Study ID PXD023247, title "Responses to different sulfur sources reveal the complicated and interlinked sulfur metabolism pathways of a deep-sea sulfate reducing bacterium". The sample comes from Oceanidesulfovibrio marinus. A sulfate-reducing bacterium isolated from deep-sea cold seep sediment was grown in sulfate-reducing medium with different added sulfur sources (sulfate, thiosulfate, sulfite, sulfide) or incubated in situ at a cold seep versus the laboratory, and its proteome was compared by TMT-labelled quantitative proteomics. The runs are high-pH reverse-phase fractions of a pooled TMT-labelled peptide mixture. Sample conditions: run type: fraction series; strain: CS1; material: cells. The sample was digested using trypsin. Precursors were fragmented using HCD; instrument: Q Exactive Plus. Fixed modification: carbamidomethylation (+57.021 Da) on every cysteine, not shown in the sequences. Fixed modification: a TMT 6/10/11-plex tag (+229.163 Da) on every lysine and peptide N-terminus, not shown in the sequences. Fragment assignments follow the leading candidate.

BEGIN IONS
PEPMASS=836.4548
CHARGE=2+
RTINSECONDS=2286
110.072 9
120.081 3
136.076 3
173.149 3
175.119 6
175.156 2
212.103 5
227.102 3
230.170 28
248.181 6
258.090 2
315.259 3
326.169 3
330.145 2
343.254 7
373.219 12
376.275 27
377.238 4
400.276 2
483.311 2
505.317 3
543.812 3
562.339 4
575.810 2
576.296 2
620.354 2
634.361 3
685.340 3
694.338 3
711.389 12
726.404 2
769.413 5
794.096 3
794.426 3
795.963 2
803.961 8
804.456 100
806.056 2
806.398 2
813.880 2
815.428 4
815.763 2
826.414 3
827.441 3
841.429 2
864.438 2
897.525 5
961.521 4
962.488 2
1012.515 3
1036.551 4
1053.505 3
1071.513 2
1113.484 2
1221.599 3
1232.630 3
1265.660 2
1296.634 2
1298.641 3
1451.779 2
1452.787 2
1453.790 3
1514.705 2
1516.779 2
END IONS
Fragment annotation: y1 +K (376.275); y4 +GYD (711.389); y5 +D (826.414); y7 +SV (1012.515); b1 +L (343.254); b2 +G (400.276); b7 (961.521); b10 +GYD (1296.634); y10-CH4SO (1265.660); b3-CH4SO (483.311); b7-CH4SO (897.525); b10-CH4SO (1232.630); a1 (315.259); prec-CH4SO²⁺ (804.456); Y immonium (136.076); cleaved tag (230.170)
Best candidate: LGM[+15.9949]LSVDGYDK
Assignment confidence: 99%
PTMs: oxidation on M3
Chemical formula: C68[13C]8H124N14[15N]2O23S
Theoretical neutral mass: 1670.8955 Da
Share of listed intensity explained: 57%
Backbone bonds with an ion: 6 of 10
Protein's organism: Oceanidesulfovibrio marinus
Precursor neutral mass: 1670.895 Da
Peptide ends: one end was not made by the enzyme